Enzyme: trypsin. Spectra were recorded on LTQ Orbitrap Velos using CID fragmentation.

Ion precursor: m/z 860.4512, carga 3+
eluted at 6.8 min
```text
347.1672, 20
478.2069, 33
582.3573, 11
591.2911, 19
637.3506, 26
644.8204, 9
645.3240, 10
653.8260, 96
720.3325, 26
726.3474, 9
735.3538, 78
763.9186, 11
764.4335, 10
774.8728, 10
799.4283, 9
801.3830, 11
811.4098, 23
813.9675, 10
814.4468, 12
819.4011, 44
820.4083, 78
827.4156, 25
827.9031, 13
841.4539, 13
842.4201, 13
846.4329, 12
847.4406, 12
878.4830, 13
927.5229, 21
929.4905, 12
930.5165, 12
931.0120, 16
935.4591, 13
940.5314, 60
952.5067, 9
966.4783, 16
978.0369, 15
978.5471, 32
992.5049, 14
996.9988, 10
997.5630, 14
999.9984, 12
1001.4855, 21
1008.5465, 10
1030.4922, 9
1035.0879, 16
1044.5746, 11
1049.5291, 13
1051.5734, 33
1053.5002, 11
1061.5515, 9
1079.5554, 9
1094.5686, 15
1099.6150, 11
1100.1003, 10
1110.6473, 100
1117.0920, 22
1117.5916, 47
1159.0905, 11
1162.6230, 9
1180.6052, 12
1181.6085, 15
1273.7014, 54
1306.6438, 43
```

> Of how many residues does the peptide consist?
The peptide is 24 residues long.

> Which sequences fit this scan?
AIANLVQMVGIYPVGSFVELMDGR
Estimated confidence: near certain, 99%

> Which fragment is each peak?
b_11 1110.65, y_12++ 653.83, y_13++ 735.35, y_15++ 820.41, b_9 940.53, b_12 1273.70, y_7 819.40, y_12 1306.64, y_4 478.21, y_6 720.33, y_15-H2O++ 811.41, y_3 347.17, y_5 591.29, y_8 966.48, b_10 997.56, b_8 841.45, y_17++ 935.46, b_6 582.36, y_9 1053.50, y_7-H2O 801.38, y_12-NH3++ 645.32, y_12-H2O++ 644.82, y_13-H2O++ 726.35

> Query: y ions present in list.
y3, y4, y5, y6, y7, y8, y9, y12, y13, y15 and y17.